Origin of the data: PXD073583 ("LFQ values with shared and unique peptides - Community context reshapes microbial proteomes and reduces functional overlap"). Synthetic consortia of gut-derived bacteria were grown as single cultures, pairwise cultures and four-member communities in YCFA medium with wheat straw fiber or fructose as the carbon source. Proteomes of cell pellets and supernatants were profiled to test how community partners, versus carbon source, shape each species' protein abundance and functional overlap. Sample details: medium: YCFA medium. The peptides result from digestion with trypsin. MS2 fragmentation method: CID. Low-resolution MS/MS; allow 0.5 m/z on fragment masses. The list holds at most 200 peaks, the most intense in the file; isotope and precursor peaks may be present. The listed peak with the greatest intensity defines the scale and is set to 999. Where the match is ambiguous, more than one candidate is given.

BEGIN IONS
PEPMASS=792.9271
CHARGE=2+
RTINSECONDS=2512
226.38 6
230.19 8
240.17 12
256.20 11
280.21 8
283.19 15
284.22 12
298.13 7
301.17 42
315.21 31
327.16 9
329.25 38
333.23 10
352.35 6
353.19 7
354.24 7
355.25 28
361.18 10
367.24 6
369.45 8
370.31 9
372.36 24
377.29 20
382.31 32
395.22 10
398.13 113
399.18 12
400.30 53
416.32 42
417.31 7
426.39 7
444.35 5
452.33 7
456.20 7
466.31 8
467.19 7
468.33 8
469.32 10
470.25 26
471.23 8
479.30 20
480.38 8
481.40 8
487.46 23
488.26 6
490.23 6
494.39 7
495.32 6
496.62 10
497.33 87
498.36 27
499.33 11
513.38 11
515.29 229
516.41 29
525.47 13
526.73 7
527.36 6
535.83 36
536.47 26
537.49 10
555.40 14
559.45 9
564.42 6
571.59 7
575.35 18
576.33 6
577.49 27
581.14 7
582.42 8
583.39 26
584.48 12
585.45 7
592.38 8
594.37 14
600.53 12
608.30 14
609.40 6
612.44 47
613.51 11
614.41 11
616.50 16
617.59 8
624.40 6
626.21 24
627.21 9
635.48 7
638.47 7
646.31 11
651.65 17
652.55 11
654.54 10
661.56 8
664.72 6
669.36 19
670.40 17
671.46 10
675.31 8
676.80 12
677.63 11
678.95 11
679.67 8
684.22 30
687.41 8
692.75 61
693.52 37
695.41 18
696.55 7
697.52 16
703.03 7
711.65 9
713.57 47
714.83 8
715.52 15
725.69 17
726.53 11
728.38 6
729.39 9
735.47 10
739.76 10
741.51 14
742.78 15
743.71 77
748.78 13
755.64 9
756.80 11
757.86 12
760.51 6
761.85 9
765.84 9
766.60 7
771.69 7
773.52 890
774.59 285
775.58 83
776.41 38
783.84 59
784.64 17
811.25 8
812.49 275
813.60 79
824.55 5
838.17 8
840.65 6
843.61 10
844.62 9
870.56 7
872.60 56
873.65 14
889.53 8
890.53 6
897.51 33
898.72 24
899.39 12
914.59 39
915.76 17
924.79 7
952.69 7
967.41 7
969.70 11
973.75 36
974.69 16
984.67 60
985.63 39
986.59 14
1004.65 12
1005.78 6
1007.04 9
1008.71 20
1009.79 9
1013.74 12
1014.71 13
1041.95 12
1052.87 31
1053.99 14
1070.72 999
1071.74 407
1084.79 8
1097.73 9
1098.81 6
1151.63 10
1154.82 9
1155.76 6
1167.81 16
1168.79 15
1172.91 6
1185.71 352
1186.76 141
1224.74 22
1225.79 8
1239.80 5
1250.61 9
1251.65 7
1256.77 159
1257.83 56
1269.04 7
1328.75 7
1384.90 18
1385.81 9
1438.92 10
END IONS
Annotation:
577.49 → y5
773.52 → y7 +PV
872.60 → y8 +V
973.75 → y9 +T
1070.72 → y10 +P
535.83 → y10++
1185.71 → y11 +D
1256.77 → y12 +A
743.71 → y15++ +TGA
329.25 → b4
400.30 → b5 +A
515.29 → b6 +D
612.44 → b7 +P
812.49 → b9 +TV
1224.74 → b13
382.31 → b5-H2O
497.33 → b6-H2O
301.17 → a4
372.36 → a5
498.36 → b6-H2O isotope
516.41 → b6 isotope
613.51 → b7 isotope
774.59 → y7 isotope
813.60 → b9 isotope
873.65 → y8 isotope
974.69 → y9 isotope
1071.74 → y10 isotope
1186.76 → y11 isotope
1225.79 → b13 isotope
1257.83 → y12 isotope
Putative peptide: VTGAADPTVPVSETLK
Assignment confidence: 99%
Modifications: none; Calculated mass: 1583.8407 Da; Bond coverage: 9 of 15; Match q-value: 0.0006; Protein: Phosphoribosylformylglycinamidine synthase (SAMN02745229_03150, A0A1M6BFQ8); Precursor neutral mass: 1583.840 Da